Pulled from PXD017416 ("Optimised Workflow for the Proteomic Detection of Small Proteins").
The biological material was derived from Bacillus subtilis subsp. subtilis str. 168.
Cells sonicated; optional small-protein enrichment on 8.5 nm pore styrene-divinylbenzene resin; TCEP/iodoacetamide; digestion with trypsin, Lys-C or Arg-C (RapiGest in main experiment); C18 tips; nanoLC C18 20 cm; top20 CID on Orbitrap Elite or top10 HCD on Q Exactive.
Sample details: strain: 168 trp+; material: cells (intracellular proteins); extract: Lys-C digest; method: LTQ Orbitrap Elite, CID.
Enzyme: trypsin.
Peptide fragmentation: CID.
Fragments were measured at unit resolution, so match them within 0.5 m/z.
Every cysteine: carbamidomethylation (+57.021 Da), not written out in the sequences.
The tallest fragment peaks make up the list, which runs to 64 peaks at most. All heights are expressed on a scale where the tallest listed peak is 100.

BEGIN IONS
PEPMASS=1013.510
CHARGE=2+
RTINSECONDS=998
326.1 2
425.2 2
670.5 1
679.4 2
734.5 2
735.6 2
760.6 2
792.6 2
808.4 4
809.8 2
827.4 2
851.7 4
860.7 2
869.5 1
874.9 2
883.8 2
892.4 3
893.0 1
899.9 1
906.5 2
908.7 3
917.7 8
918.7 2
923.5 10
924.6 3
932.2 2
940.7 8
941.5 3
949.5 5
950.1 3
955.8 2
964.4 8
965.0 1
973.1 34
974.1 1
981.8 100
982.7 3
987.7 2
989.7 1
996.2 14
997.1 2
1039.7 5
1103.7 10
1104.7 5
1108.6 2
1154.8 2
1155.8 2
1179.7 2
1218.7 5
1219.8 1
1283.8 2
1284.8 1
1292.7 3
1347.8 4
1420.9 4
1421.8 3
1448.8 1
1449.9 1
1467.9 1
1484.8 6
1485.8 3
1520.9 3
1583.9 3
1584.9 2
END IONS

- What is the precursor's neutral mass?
  In daltons, 2025.005, from (m/z − 1.00728) × 2.

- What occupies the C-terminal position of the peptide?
  K (lysine).

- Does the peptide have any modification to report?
  The answer is yes: oxidation on M15.

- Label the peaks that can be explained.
  734.5,y6+
1103.7,y10+
1218.7,y11+
1347.8,y12+
1484.8,y13+
1583.9,y14+
792.6,y14++
679.4,b6+
808.4,b7+
923.5,b8+
1108.6,b10+
1179.7,b11+
1292.7,b12+
1448.8,b13+
940.7,b17++
425.2,b4-H2O+
906.5,b8-NH3+
1420.9,a13+
924.6,b8+ isotope
1104.7,y10+ isotope
1219.8,y11+ isotope
1449.9,b13+ isotope
1485.8,y13+ isotope
1584.9,y14+ isotope

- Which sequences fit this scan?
  1. NQTVVHEDNAAIRGM[Oxidation]INK [0.99]